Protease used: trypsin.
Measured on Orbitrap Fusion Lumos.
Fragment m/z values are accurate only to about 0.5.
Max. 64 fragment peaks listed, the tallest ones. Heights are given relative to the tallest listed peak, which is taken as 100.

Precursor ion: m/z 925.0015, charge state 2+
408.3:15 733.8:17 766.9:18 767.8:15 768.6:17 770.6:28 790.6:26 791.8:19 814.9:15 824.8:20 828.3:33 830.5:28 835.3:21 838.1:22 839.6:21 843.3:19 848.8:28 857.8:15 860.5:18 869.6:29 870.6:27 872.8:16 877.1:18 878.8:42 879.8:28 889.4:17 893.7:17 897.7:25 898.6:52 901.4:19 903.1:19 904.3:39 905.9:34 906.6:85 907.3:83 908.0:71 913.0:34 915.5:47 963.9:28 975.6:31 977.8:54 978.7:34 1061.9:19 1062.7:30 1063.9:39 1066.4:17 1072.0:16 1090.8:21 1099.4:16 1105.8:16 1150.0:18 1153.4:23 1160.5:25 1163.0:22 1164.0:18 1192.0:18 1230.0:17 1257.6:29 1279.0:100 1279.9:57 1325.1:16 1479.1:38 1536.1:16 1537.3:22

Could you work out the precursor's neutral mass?
Computed: 1847.988 Da. Method: (m/z − 1.00728) × 2.

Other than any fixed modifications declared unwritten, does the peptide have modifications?
No.

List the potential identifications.
LAGESISTLEDLIVGFGK (confident)

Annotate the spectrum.
1279.0 → y12
1279.9 → y12 13C
977.8 → y9
1479.1 → y14
978.7 → y9 13C
848.8 → y8
1090.8 → y10
1192.0 → y11
733.8 → y7
1230.0 → b12
872.8 → b9
1325.1 → b13-H2O
408.3 → y4

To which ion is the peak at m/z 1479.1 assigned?
mz=1479.1; ion=y14; description=the last 14 residues (SISTLEDLIVGFGK), charge 1+